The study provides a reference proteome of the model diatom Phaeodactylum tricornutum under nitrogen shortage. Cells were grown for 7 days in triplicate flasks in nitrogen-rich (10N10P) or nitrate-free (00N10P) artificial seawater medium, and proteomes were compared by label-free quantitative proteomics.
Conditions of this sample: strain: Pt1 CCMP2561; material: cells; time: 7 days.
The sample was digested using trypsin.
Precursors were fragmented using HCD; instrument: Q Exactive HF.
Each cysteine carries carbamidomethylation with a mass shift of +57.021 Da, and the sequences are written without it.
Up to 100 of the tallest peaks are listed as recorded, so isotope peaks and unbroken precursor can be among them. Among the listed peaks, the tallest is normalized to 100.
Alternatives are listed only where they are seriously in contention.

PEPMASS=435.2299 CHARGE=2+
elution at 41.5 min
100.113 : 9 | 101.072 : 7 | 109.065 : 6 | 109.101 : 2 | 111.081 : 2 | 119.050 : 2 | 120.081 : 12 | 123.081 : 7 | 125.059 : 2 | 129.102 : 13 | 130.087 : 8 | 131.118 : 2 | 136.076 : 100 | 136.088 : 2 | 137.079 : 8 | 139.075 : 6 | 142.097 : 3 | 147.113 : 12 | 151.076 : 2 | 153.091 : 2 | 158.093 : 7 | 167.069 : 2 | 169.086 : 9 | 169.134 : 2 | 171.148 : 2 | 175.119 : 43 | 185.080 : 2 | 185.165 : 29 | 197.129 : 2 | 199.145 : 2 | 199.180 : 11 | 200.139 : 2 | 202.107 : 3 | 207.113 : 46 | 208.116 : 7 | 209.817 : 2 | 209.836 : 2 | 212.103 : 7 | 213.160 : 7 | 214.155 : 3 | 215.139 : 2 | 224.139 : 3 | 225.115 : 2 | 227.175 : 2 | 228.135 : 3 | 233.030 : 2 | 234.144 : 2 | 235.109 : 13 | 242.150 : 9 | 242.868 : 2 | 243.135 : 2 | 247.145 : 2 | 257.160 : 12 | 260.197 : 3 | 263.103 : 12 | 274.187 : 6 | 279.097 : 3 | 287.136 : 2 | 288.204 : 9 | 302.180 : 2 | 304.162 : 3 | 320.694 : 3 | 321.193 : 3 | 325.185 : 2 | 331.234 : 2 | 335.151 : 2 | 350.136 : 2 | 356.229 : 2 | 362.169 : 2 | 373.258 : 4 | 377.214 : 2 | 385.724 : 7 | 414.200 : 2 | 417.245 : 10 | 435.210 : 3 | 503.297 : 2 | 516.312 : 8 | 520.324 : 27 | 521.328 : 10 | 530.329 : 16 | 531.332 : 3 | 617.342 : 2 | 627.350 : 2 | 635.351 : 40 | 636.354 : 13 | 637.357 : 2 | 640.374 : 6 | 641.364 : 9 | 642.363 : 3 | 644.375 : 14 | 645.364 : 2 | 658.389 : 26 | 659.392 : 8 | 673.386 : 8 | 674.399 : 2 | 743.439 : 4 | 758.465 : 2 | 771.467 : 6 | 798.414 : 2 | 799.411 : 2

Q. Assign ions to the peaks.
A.
136.076 imm Y
207.113 a2
175.119 y1
635.351 y5
520.324 y4
636.354 y5 M+1
235.109 b2
263.103 DF internal
120.081 imm F
257.160 y2-NH3
521.328 y4 M+1
137.079 imm Y M+1
208.116 a2 M+1
158.093 y1-NH3
274.187 y2
373.258 y3
279.097 YD internal
350.136 b3
247.145 FV internal
637.357 y5 M+2
171.148 VV-CO internal
799.411 y6 M+1
798.414 y6
362.169 DFV internal
356.229 y3-NH3
617.342 y5-H2O
503.297 y4-NH3
199.145 VV internal

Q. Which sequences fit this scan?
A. AYDFVVR
Est. probability: 0.99